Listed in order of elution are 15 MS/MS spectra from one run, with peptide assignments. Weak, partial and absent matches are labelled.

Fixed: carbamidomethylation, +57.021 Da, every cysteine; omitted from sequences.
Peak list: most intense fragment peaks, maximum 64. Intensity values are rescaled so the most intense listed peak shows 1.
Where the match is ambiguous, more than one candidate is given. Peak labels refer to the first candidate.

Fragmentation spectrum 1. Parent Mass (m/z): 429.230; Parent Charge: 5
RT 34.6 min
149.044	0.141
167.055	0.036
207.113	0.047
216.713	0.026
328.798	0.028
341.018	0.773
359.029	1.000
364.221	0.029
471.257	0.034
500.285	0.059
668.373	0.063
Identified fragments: 500.285 = y4, 668.373 = y6 +PA, 471.257 = b4
Assignment: KQDVEAYEKPASKPAPQQK [60%] / other [40%]

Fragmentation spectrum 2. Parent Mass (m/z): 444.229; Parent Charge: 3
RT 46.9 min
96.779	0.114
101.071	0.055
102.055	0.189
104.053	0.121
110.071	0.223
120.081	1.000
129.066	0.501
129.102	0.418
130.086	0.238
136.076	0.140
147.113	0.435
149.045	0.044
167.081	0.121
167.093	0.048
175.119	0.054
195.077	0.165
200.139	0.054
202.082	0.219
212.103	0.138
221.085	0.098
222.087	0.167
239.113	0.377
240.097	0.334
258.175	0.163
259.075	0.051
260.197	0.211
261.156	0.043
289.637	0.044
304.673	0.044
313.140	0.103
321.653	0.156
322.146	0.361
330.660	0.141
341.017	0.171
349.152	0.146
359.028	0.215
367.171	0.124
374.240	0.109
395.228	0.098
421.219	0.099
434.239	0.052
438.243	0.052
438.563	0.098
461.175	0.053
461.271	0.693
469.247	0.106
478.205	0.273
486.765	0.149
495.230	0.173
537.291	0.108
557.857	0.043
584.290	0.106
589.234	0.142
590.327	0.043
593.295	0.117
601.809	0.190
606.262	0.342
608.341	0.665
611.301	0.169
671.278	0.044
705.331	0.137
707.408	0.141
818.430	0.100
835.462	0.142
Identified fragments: 147.113 = y1 +K, 260.197 = y2 +L, 374.240 = y3 +N, 461.271 = y4 +S, 608.341 = y5 +F, 304.673 = y5 2+, 707.408 = y6 +V, 835.462 = y7 +Q, 486.765 = y8 2+ +H, 537.291 = y9 2+ +T, 129.102 = y1-H2O, 130.086 = y1-NH3, 590.327 = y5-H2O, 240.097 = b2-H2O, 478.205 = b4-H2O, 606.262 = b5-H2O, 705.331 = b6-H2O, 102.055 = a1, 202.082 = int SN, 239.113 = int TH, 349.152 = int FSN, 367.171 = int QTH, 495.230 = int QTHQ, 101.071 = Imm-Q, 110.071 = Imm-H, 120.081 = Imm-F
Assignment: EQTHQVFSNLK [99%]
Calculated mass: 1329.6677 Da; Backbone bonds with an ion: 9 of 10; Protein: 2-iminobutanoate/2-iminopropanoate deaminase (ridA, P37552); Order not shown by the fragments: E1-Q2

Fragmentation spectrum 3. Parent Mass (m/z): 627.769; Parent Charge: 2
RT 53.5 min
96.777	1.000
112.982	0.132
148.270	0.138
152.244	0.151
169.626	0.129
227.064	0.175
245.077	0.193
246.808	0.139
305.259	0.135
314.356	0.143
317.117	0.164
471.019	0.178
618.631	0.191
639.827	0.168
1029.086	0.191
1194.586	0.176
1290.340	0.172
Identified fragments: 245.077 = b2 +ED, 227.064 = b2-H2O
Assignment: EDVSTWECTK [60%] / other [40%]

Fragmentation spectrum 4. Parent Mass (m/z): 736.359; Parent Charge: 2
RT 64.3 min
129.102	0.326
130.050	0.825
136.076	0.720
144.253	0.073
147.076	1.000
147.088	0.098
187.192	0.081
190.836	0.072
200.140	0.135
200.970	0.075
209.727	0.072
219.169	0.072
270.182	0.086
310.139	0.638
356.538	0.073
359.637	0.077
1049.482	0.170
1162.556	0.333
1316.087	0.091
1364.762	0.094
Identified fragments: 147.076 = y1 +Q, 310.139 = y2 +Y, 200.140 = b2 +AK, 1049.482 = b10, 1162.556 = b11 +L, 130.050 = y1-NH3, 136.076 = Imm-Y
Assignment: AKEFVDTGSNLYQ [90%]
Calculated mass: 1470.6991 Da; Backbone bonds with an ion: 4 of 12; Protein: Phosphomethylpyrimidine synthase (thiC, P45740); Order not shown by the fragments: A1-K2, E3-N10

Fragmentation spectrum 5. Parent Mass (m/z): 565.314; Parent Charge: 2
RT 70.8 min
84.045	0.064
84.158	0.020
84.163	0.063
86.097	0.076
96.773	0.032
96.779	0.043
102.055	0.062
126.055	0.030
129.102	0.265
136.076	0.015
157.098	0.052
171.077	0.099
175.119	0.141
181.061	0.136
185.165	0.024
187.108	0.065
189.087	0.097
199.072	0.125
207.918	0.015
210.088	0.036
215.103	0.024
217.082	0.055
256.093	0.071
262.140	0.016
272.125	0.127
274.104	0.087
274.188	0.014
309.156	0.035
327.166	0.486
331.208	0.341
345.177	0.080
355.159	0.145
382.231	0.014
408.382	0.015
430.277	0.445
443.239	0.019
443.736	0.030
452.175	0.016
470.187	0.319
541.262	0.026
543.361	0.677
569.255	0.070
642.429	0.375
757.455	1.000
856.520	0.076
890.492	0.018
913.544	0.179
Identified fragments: 175.119 = y1 +R, 274.188 = y2 +V, 331.208 = y3 +G, 430.277 = y4 +V, 543.361 = y5 +I, 642.429 = y6 +V, 757.455 = y7 +D, 856.520 = y8 +V, 913.544 = y9 +G, 217.082 = b2 +ES, 274.104 = b3 +G, 199.072 = b2-H2O, 256.093 = b3-H2O, 355.159 = b4-H2O, 470.187 = b5-H2O, 569.255 = b6-H2O, 102.055 = a1, 189.087 = a2, 129.102 = int GV-CO, 157.098 = int GV, 187.108 = int VD-CO, 215.103 = int VD, 272.125 = int GVD, 84.045 = Imm-E-H2O, 86.097 = Imm-L/I
Assignment: ESGVDVIVGVR [99%]
Calculated mass: 1128.6139 Da; Backbone bonds with an ion: 9 of 10; Protein: Ketol-acid reductoisomerase (NADP(+)) (ilvC, P37253); Order not shown by the fragments: E1-S2

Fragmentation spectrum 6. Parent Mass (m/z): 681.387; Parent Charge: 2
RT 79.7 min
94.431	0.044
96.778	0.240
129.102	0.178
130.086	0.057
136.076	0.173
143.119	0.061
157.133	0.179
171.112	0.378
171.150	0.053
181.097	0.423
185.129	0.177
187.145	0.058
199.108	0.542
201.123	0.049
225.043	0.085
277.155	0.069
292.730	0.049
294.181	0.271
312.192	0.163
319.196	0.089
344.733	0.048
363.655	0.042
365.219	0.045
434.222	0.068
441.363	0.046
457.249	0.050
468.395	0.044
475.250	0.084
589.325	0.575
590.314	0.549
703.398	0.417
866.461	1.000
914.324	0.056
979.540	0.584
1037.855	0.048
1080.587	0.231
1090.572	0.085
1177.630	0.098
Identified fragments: 319.196 = y3 +TAK, 434.222 = y4 +D, 590.314 = y6 +GV, 703.398 = y7 +L, 866.461 = y8 +Y, 979.540 = y9 +I, 1080.587 = y10 +T, 1177.630 = y11 +P, 589.325 = y11 2+, 185.129 = b2 +IA, 129.102 = y1-H2O, 130.086 = y1-NH3, 201.123 = y2-NH3, 365.219 = b4-H2O, 157.133 = a2, 143.119 = int LG-CO, 171.112 = int LG, 181.097 = int PT-H2O, 199.108 = int PT, 277.155 = int IY, 294.181 = int PTI-H2O, 312.192 = int PTI, 475.250 = int PTIY, 136.076 = Imm-Y
Assignment: IAPTIYLGVDTAK [99%]
Calculated mass: 1360.7602 Da; Backbone bonds with an ion: 8 of 12; Protein: Petrobactin-binding protein YclQ (yclQ, P94421); Order not shown by the fragments: I1-A2, G8-V9, T11-K13

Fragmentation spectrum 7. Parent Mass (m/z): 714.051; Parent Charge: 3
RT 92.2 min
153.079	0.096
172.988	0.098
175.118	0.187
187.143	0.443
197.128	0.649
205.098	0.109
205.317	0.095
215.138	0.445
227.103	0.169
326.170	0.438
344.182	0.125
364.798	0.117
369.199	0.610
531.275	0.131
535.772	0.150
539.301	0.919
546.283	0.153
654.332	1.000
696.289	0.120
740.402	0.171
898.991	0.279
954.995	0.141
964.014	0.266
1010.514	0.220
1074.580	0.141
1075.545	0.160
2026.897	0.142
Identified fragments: 175.118 = y1 +R, 369.199 = y3 +GH, 539.301 = y5 +GI, 654.332 = y6 +D, 1010.514 = y9 +NEI, 740.402 = y13 2+, 898.991 = y16 2+ +FGI, 215.138 = b2 +LT, 344.182 = b3 +E, 954.995 = y17-NH3 2+, 197.128 = b2-H2O, 326.170 = b3-H2O, 187.143 = a2, 205.098 = int FG
Assignment: LTEFGIIKDLNEIDGIGHR [90%]
Calculated mass: 2139.1324 Da; Backbone bonds with an ion: 8 of 18; Protein: Acetate kinase (ackA, P37877); Order not shown by the fragments: L1-T2, F4-I6, I7-L10, N11-I13, G15-I16, G17-H18

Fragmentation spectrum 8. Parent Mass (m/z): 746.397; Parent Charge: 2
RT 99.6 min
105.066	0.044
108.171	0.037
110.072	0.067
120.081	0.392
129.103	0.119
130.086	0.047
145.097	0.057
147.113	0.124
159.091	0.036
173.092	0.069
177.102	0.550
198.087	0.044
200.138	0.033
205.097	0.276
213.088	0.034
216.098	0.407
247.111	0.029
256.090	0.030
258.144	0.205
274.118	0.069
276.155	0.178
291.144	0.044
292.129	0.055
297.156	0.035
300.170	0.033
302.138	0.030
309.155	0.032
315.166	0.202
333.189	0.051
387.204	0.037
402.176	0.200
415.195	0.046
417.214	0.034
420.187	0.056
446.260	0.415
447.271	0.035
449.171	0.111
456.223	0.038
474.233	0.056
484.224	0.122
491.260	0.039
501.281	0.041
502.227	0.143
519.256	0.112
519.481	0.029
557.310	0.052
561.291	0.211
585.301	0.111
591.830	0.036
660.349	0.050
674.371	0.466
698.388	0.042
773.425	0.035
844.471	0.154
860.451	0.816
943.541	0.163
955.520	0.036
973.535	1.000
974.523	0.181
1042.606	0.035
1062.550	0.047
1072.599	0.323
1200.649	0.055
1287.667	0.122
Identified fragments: 147.113 = y1 +K, 276.155 = y2 +E, 446.260 = y4 +GI, 561.291 = y5 +D, 674.371 = y6 +L, 860.451 = y7 +W, 973.535 = y8 +L, 1072.599 = y9 +V, 205.097 = b2 +GF, 292.129 = b3 +S, 420.187 = b4 +Q, 519.256 = b5 +V, 129.103 = y1-H2O, 130.086 = y1-NH3, 258.144 = y2-H2O, 955.520 = y8-H2O, 591.830 = y10-H2O 2+, 274.118 = b3-H2O, 402.176 = b4-H2O, 502.227 = b5-NH3, 177.102 = a2, 491.260 = a5, 198.087 = int SQ-H2O, 216.098 = int SQ, 297.156 = int SQV-H2O, 300.170 = int LW, 315.166 = int SQV, 415.195 = int WLD, 120.081 = Imm-F, 159.091 = Imm-W
Assignment: GFSQVLWLDGIEK [99%]
Calculated mass: 1490.7769 Da; Backbone bonds with an ion: 10 of 12; Protein: Branched-chain-amino-acid aminotransferase 2 (ilvK, P39576); Order not shown by the fragments: G1-F2, G10-I11

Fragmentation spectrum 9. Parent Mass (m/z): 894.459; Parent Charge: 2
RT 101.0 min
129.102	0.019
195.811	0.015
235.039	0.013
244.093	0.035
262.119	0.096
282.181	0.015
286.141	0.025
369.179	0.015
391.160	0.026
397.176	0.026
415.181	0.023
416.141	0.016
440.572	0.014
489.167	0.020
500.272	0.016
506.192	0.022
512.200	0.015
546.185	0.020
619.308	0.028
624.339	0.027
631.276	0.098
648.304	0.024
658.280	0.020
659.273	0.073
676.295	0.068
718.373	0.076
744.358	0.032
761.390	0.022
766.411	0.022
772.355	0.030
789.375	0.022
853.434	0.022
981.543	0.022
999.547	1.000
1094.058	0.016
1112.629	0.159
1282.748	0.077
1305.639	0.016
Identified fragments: 619.308 = y6, 718.373 = y7 +V, 999.547 = y10 +PAI, 500.272 = y10 2+, 1112.629 = y11 +I, 1282.748 = y13 +GL, 262.119 = b2 +FN, 391.160 = b3 +E, 506.192 = b4 +D, 676.295 = b6 +GL, 789.375 = b7 +I, 129.102 = y1-H2O, 981.543 = y10-H2O, 489.167 = b4-NH3, 546.185 = b5-NH3, 658.280 = b6-H2O, 659.273 = b6-NH3, 772.355 = b7-NH3, 244.093 = int NE, 282.181 = int IPA, 286.141 = int DGL, 415.181 = int EDGL, 416.141 = int NEDG, 624.339 = int PAIVQD
Assignment: FNEDGLIPAIVQDAASK [90%]
Calculated mass: 1786.9101 Da; Backbone bonds with an ion: 7 of 16; Protein: Histidine biosynthesis bifunctional protein HisIE (hisI, O34912); Order not shown by the fragments: F1-N2, G5-L6, P8-I10, Q12-K17

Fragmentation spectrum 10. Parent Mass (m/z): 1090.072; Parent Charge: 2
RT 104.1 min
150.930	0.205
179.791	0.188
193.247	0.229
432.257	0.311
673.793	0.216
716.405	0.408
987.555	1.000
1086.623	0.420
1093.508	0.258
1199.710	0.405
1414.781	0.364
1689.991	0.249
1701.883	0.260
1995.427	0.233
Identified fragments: 432.257 = y4, 716.405 = y7 +GNI, 987.555 = y10 +GTL, 1086.623 = y11 +V, 1199.710 = y12 +L, 1414.781 = y14 +SQ, 1701.883 = y17 +SEA, 1093.508 = b11
Assignment: FGTTASEASQLVGTLGNISGIR [90%]
Calculated mass: 2178.1281 Da; Backbone bonds with an ion: 7 of 21; Protein: Bifunctional oligoribonuclease and PAP phosphatase NrnA (nrnA, O34600); Order not shown by the fragments: F1-A5, S6-A8, S9-Q10, G13-L15, G16-I18, S19-R22

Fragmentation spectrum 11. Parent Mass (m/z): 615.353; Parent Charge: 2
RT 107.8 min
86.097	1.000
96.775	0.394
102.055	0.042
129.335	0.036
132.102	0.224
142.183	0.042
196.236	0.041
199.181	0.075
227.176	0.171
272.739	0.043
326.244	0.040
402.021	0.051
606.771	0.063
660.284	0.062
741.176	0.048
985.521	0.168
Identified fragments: 132.102 = y1 +L, 227.176 = b2 +IL, 326.244 = b3 +V, 985.521 = b9, 199.181 = a2, 86.097 = Imm-L/I, 102.055 = Imm-E
Assignment: ILVSLSENEIL [90%]
Calculated mass: 1228.6915 Da; Backbone bonds with an ion: 4 of 10; Protein: Transcriptional repressor CcpN (ccpN, O34994); Order not shown by the fragments: S4-E9

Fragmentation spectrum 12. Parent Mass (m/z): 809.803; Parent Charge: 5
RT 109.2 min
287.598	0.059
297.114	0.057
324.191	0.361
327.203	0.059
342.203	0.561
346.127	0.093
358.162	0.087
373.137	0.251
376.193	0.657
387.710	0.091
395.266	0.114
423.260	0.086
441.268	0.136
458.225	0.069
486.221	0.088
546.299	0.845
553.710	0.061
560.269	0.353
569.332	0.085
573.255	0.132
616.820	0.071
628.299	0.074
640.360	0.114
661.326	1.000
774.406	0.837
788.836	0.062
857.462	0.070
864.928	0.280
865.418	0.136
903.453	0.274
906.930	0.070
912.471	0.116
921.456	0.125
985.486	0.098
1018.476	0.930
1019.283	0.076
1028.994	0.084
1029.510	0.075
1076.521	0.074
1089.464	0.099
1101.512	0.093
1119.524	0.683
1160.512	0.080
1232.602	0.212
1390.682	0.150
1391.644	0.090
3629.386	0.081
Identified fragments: 376.193 = y3 +SNR, 546.299 = y5 +GI, 661.326 = y6 +D, 774.406 = y7 +I, 387.710 = y7 2+, 903.453 = y8 +E, 1018.476 = y9 +D, 1119.524 = y10 +T, 560.269 = y10 2+, 1232.602 = y11 +L, 616.820 = y11 2+, 1390.682 = y13 +SA, 342.203 = b3 +ELV, 441.268 = b4 +V, 569.332 = b5 +Q, 640.360 = b6 +A, 912.471 = b9 +GNT, 864.928 = b17 2+, 921.456 = b18 2+ +L, 985.486 = b19 2+ +Q, 1028.994 = b20 2+ +S, 1101.512 = y10-H2O, 865.418 = y16-H2O 2+, 1029.510 = y19-H2O 2+, 324.191 = b3-H2O, 423.260 = b4-H2O, 327.203 = int VVQ, 358.162 = int DEI, 458.225 = int TDLQ, 486.221 = int IQDE
Assignment: ELVVQAGNTGTQDKATDLQSIQDEISALTDEIDGISNR [90%]
Calculated mass: 4043.9771 Da; Backbone bonds with an ion: 18 of 37; Protein: Flagellin (hag, P02968); Order not shown by the fragments: E1-V3, G7-T9, G10-D17, I21-I25, S26-A27, G34-I35, S36-R38

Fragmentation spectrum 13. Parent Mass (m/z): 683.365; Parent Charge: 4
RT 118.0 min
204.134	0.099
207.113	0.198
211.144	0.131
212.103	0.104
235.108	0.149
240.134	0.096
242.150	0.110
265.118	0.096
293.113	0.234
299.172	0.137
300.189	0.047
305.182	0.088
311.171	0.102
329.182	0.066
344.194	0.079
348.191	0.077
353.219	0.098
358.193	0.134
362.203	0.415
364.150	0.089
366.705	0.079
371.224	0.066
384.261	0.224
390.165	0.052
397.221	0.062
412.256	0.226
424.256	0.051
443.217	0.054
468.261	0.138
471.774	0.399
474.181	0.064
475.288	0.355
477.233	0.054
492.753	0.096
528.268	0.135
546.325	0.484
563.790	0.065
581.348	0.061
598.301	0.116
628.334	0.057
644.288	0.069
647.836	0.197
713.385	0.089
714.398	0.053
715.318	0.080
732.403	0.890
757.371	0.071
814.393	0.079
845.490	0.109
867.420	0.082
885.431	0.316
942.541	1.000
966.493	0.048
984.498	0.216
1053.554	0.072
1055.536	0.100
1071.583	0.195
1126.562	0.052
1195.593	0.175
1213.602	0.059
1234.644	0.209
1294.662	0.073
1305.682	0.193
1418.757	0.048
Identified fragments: 204.134 = y2 +GK, 305.182 = y3 +T, 362.203 = y4 +G, 475.288 = y5 +I, 546.325 = y6 +A, 732.403 = y7 +W, 366.705 = y7 2+, 845.490 = y8 +I, 942.541 = y9 +P, 471.774 = y9 2+, 1071.583 = y10 +E, 1234.644 = y11 +Y, 1305.682 = y12 +A, 1418.757 = y13 +I, 242.150 = b3 +GLA, 299.172 = b4 +G, 412.256 = b5 +L, 628.334 = b7 +SE, 757.371 = b8 +E, 885.431 = b9 +Q, 984.498 = b10 +V, 1055.536 = b11 +A, 1213.602 = b13 +AS, 344.194 = y4-H2O, 714.398 = y7-H2O, 358.193 = y7-NH3 2+, 867.420 = b9-H2O, 966.493 = b10-H2O, 1195.593 = b13-H2O, 1294.662 = b14-H2O, 384.261 = a5, 207.113 = int AY-CO, 211.144 = int PI, 235.108 = int AY, 265.118 = int YE-CO, 293.113 = int YE, 329.182 = int AGLS, 348.191 = int IAY, 364.150 = int AYE, 390.165 = int YEP, 397.221 = int PIW, 468.261 = int PIWA, 474.181 = int SEEQ, 477.233 = int IAYE, 581.348 = int PIWAI
Assignment: GLAGLSEEQVAASVIAYEPIWAIGTGK [99%]
Calculated mass: 2729.4276 Da; Backbone bonds with an ion: 21 of 26; Protein: Triosephosphate isomerase (tpiA, P27876); Order not shown by the fragments: G1-A3, S6-E7, A12-S13, G26-K27

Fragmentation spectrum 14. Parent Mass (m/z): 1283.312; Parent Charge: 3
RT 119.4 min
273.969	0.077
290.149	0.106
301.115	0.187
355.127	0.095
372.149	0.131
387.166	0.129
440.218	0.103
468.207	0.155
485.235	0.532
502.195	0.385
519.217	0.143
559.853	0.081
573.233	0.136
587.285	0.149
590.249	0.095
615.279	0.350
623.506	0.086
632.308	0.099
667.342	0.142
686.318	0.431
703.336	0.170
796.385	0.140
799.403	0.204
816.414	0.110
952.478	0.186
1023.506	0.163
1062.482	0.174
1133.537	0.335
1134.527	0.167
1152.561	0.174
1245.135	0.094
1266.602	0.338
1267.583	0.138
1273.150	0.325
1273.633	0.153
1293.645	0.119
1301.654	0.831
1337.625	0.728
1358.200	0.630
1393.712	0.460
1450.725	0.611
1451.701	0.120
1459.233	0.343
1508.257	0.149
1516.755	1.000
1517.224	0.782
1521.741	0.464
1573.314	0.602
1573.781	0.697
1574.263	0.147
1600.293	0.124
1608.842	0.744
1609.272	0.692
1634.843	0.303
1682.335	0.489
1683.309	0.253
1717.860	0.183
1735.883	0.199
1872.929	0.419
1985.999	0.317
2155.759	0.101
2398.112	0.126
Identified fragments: 667.342 = y5, 796.385 = y6 +E, 952.478 = y8 +GV, 1023.506 = y9 +A, 1152.561 = y10 +E, 1266.602 = y11 +N, 1337.625 = y12 +A, 1450.725 = y13 +L, 1521.741 = y14 +A, 1634.843 = y15 +L, 1735.883 = y16 +T, 1872.929 = y17 +H, 1985.999 = y18 +L, 1273.150 = y24 2+, 1301.654 = y25 2+ +G, 1358.200 = y26 2+ +L, 1393.712 = y27 2+ +A, 1459.233 = y28 2+ +M, 1516.755 = y29 2+ +D, 1573.314 = y30 2+ +L, 1608.842 = y31 2+ +A, 1682.335 = y32 2+ +F, 1717.860 = y33 2+ +A, 485.235 = b5, 632.308 = b6 +F, 703.336 = b7 +A, 816.414 = b8 +L, 1062.482 = b10 +DM, 1133.537 = b11 +A, 1134.527 = y10-H2O, 1508.257 = y29-NH3 2+, 1600.293 = y31-NH3 2+, 468.207 = b5-NH3, 615.279 = b6-NH3, 686.318 = b7-NH3, 799.403 = b8-NH3, 290.149 = int AFA, 301.115 = int DNA, 372.149 = int NEAG
Assignment: AIDNAFALDMALGGSTNTVLHTLALANEAGVEYSLER [99%]
Calculated mass: 3846.9098 Da; Backbone bonds with an ion: 23 of 36; Protein: Dihydroxy-acid dehydratase (ilvD, P51785); Order not shown by the fragments: A1-N4, G14-V19, G30-V31, Y33-R37

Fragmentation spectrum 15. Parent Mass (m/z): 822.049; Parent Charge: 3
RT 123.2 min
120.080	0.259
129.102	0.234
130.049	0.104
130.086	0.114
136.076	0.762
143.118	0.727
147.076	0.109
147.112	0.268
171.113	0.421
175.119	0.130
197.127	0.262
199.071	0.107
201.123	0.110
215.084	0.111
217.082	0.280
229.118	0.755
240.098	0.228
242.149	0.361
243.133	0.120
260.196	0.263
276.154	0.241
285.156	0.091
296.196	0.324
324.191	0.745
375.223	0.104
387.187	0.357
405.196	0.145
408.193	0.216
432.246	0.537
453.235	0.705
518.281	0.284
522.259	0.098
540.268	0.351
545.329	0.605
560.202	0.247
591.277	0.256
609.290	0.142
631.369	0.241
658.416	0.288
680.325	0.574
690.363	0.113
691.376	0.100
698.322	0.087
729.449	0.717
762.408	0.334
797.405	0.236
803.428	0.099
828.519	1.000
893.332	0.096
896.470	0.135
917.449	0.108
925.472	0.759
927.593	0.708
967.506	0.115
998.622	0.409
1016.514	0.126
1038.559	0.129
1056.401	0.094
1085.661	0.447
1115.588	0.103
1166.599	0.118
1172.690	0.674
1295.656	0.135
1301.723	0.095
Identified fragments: 147.112 = y1 +K, 276.154 = y2 +E, 405.196 = y3 +E, 518.281 = y4 +I, 631.369 = y5 +L, 762.408 = y6 +M, 925.472 = y7 +Y, 1038.559 = y8 +I, 1166.599 = y9 +Q, 1295.656 = y10 +E, 893.332 = b8, 1056.401 = b9 +Y, 129.102 = y1-H2O, 130.086 = y1-NH3, 387.187 = y3-H2O, 215.084 = b2-H2O, 408.193 = int IYM, 560.202 = int PSMED, 136.076 = Imm-Y
Assignment: MTTPSMEDYIEQIYMLIEEK [99%]
Calculated mass: 2463.1259 Da; Backbone bonds with an ion: 12 of 19; Protein: HTH-type transcriptional regulator MntR (mntR, P54512); Order not shown by the fragments: M1-D8

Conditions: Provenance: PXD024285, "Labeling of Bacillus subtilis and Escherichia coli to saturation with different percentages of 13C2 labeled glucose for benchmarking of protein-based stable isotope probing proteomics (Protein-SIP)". The study covers Escherichia coli and Bacillus subtilis subsp. subtilis 6051-HGW. Sample details: strain: ATCC 6051; material: cells; medium: Bacillus minimal medium with glucose; treatment: glucose-2-13C labeling; dose: 0% 13C2 glucose (natural abundance). Enzyme: trypsin. Instrument = Q Exactive Plus; fragmentation = HCD.